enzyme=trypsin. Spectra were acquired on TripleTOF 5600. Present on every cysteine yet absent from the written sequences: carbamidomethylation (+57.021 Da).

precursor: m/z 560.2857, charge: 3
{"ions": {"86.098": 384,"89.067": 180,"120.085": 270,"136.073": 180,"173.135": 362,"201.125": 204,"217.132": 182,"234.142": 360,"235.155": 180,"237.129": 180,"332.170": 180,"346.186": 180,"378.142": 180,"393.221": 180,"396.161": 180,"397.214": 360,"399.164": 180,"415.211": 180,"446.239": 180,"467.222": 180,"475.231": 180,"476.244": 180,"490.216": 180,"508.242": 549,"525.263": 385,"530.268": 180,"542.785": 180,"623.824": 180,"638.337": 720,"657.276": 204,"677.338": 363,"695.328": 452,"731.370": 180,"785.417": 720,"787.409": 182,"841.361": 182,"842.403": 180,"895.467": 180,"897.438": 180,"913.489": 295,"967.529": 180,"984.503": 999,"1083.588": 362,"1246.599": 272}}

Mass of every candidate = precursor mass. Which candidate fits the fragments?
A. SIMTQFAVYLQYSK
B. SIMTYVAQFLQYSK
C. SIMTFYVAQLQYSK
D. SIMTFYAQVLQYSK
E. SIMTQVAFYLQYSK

B fits best. b and y ions matched in the spectrum: 6 for A, 10 for B, 7 for C, 6 for D and 7 for E.

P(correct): 0.99
Assigned peaks: 984.503: y8 | 785.417: y6 | 508.242: y4-NH3 | 525.263: y4 | 86.098: imm. L/I | 677.338: b6-H2O | 1083.588: y9 | 234.142: y2 | 397.214: y3 | 913.489: y7 | 201.125: b2 | 787.409: y13-H2O 2+ | 136.073: imm. Y | 332.170: b3 | 396.161: internal MTY | 446.239: internal VAQF | 623.824: y10 2+ | 731.370: y12-NH3 2+ | 895.467: y7-H2O